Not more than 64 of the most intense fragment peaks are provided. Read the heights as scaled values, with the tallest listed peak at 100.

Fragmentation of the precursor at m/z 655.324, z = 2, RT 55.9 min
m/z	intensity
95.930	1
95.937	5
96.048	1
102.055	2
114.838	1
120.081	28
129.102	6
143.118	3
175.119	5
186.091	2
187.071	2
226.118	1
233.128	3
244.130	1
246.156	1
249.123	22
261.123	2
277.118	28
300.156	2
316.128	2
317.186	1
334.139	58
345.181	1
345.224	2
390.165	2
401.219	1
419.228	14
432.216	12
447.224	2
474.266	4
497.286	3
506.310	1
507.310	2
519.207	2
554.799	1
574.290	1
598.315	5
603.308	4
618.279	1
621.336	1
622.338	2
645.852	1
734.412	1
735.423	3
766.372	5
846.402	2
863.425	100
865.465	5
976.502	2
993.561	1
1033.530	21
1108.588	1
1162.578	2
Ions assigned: 175.119: y1, 246.156: y2, 345.224: y3, 474.266: y4, 603.308: y5, 766.372: y6, 863.425: y7, 432.216: y7 2+, 976.502: y8, 1033.530: y9, 1162.578: y10, 277.118: b2, 334.139: b3, 447.224: b4, 846.402: y7-NH3, 316.128: b3-H2O, 249.123: a2, 419.228: a4, 187.071: int. EG, 233.128: int. PY-CO, 261.123: int. PY, 300.156: int. EGL, 390.165: int. PYE, 519.207: int. PYEE, 618.279: int. PYEEV, 102.055: immonium E, 120.081: immonium F
Matches:
1) FEGLPYEEVAR [99%]
Backbone bonds with an ion: 10 of 10
Protein's organism: Paracoccus denitrificans
Precursor neutral mass: 1308.633 Da
Order not shown by the fragments: none

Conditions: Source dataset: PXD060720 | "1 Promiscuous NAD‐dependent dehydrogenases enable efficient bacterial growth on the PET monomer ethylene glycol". This sample is of Paracoccus denitrificans SD1 origin. Peptides were produced with trypsin as the protease. Fragmentation: HCD; instrument: Orbitrap Exploris 480.